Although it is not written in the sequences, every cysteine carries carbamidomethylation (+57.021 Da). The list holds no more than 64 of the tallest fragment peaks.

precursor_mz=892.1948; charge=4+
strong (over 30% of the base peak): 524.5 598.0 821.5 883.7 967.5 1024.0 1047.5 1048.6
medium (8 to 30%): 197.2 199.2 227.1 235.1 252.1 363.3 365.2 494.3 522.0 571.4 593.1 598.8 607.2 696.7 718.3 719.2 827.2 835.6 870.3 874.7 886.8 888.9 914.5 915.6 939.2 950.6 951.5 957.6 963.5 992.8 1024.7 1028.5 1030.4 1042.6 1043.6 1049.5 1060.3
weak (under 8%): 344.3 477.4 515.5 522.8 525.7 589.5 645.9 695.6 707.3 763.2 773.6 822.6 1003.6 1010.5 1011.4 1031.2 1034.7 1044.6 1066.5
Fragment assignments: y3 +SEK (363.3), y4 +N (477.4), y6 +TE (707.3), y7 +N (821.5), y8 +E (950.6), y9 +P (1047.5), y9^2 (524.5), y10^2 +F (598.0), b6 (718.3), b8 +PV (914.5), b9 +Q (1042.6), b9^2 (522.0), b10^2 +V (571.4), b11^2 +A (607.2), b17^2 (888.9), b19^2 +VG (967.5), y9-NH3 or b29^3 (1030.4), y7 iso1 (822.6), b9 iso1 (1043.6), y9 iso1 (1048.6)
Peptide: GIYLRDPVQVAAPSDHGVGIEPVFPENTENSEK with an M+1 precursor (confidence 75%); GIYLRDPVQ(+0.98)VAAPSDHGVGIEPVFPENTENSEK (confidence 5%); another sequence or form (confidence 20%)
Neutral mass: 3564.750 Da (M+1 peak)

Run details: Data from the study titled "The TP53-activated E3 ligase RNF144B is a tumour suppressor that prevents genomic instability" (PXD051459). This one is from Mus musculus. The proteins had been digested by trypsin. Tandem mass spectra were obtained on Orbitrap Eclipse by means of HCD fragmentation. MS2 resolution: low (0.5 m/z tolerance).